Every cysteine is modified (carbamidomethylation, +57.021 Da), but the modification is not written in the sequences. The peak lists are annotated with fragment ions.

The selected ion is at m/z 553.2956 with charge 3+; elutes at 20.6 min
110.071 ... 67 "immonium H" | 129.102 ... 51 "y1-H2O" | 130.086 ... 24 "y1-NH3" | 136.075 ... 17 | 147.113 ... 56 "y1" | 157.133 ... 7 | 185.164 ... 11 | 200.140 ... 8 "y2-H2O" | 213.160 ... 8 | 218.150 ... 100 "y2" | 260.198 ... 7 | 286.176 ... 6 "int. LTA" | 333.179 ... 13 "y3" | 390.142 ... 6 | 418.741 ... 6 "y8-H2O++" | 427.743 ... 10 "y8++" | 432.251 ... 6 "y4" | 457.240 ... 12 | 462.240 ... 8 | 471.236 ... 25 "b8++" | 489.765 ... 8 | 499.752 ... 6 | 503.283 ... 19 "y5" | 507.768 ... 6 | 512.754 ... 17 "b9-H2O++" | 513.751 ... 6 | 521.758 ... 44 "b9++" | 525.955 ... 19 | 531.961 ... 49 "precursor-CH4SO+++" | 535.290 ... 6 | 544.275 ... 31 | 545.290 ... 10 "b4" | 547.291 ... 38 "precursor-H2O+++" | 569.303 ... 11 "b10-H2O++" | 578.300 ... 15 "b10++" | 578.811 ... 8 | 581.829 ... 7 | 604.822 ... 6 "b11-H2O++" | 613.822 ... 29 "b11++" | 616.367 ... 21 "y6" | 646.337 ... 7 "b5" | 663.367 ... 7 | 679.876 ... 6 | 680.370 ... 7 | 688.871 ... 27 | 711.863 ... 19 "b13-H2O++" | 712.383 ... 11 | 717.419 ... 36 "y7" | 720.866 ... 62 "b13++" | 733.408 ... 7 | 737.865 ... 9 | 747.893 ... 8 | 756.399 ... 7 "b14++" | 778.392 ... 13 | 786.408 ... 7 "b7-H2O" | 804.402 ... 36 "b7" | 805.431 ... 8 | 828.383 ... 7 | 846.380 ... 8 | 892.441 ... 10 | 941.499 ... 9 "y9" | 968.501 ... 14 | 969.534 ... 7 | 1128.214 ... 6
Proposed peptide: RQM[+15.9949]LTASHTLAVDAK [secure]
Chemical formula: C69H120N22O23S
Precursor error: +1.9 ppm
Explained intensity: 71%
Backbone bonds with an ion: 11 of 14
Species: Homo sapiens
Neutral mass: 1656.865 Da

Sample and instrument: The sample material stems from Homo sapiens. Proteins were subjected to digestion with trypsin. Peptide fragmentation: HCD.